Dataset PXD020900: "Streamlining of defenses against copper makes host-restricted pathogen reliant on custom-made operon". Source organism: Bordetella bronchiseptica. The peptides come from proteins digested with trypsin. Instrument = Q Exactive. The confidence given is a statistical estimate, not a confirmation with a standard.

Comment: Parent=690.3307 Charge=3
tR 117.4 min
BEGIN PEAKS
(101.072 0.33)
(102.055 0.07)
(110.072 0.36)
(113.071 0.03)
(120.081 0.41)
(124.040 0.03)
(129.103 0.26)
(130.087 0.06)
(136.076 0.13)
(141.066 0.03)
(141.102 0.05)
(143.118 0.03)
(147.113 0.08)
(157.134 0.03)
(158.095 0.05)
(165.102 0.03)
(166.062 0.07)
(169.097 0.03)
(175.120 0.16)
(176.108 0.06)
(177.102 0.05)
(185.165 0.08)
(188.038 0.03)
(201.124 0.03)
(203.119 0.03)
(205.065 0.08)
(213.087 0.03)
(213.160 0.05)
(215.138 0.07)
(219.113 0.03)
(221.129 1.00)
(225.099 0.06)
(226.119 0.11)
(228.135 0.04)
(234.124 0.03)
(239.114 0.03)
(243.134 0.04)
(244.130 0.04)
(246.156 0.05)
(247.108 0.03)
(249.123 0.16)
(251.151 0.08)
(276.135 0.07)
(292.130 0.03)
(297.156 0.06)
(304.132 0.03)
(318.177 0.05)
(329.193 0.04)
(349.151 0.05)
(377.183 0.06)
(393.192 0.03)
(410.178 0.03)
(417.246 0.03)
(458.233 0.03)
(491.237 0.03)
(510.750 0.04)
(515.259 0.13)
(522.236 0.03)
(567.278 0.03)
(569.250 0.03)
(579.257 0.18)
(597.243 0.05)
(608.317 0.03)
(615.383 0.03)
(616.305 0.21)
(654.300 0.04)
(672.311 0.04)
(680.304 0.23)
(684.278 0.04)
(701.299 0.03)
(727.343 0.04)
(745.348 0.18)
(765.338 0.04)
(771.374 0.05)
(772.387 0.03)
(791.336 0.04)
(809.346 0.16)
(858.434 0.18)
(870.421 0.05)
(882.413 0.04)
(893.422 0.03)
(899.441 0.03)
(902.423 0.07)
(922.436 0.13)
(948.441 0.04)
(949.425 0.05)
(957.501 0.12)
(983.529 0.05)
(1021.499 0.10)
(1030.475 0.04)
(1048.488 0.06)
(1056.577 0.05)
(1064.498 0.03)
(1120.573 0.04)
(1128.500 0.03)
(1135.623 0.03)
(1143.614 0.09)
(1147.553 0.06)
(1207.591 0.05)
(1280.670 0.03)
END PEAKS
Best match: TFQYGQHSVVLETGEM[+15.9949]AR
Conf.: 99%
Not ruled out: n/a
Molecular formula: C89H137N25O30S
Error: +0.9 ppm
Intensity explained: 68%
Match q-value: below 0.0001
Protein: Polyribonucleotide nucleotidyltransferase (pnp, Q7WCQ0)
Protein's organism: Bordetella bronchiseptica
Neutral mass: 2067.970 Da
Matched peaks: immonium Q at 101.072, immonium E at 102.055, immonium H at 110.072, immonium F at 120.081, immonium Y at 136.076, y1-NH3 at 158.095, y1 at 175.120, VL-CO internal at 185.165, VL internal at 213.160, LE-CO internal at 215.138, a2 at 221.129, HS internal at 225.099, LE internal at 243.134, y2 at 246.156, b2 at 249.123, FQ internal at 276.135, QY internal at 292.130, y3-CH4SO at 329.193, QYG internal at 349.151, b3 at 377.183, y3 at 393.192, GQHS internal at 410.178, y5-CH4SO at 515.259, y4 at 522.236, y5 at 579.257, y6-CH4SO at 616.305, y6 at 680.304, y7-CH4SO at 745.348, y7-H2O at 791.336, y7 at 809.346, y8-CH4SO at 858.434, y16-NH3++ at 902.423, y8 at 922.436, b8 at 949.425, y9-CH4SO at 957.501, y9 at 1021.499, b9-H2O at 1030.475, b9 at 1048.488, y10-CH4SO at 1056.577, y10 at 1120.573, b10 at 1147.553, y11 at 1207.591, y12-CH4SO at 1280.670